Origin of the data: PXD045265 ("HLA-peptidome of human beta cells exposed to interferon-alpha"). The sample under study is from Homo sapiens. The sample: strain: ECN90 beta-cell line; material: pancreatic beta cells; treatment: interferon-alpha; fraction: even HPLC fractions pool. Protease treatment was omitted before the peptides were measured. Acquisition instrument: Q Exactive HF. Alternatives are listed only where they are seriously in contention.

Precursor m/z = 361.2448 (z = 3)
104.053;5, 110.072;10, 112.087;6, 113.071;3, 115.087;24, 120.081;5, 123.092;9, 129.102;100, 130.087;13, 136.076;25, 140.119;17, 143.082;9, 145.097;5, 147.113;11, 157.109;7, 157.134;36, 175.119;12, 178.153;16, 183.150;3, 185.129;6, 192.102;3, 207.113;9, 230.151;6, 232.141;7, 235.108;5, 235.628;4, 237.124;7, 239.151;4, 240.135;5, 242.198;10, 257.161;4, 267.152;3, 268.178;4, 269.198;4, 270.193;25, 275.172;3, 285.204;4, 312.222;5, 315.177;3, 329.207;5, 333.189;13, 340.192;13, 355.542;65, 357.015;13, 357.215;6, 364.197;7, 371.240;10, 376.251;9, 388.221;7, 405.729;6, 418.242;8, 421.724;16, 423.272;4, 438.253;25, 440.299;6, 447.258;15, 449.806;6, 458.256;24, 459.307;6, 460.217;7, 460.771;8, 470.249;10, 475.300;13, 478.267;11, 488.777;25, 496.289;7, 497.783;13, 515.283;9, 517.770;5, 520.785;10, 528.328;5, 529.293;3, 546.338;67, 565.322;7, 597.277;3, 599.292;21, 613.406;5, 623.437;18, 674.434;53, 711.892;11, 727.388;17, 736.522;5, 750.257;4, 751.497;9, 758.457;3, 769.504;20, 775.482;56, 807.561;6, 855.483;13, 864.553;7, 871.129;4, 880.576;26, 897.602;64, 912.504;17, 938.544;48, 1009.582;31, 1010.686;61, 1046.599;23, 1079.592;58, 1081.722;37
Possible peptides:
1. ALKRPIKQK - almost certain, 99%
Modified residues: none
Backbone bonds with an ion: 6 of 8
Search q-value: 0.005
Protein match: SWI/SNF-related matrix-associated actin-dependent regulator of chromatin subfamily D member 1 (SMARCD1, Q96GM5)
Species: Homo sapiens
Precursor neutral mass: 1080.713 Da
Interpreted peaks:
112.087 → imm R-NH3
129.102 → y1-H2O
130.087 → y1-NH3
147.113 → y1
157.134 → a2
185.129 → b2
257.161 → y2-H2O
275.172 → y2
459.307 → b8-H2O 2+
613.406 → y5
769.504 → y6
807.561 → b7
880.576 → y7-NH3
897.602 → y7
1010.686 → y8
1081.722 → prec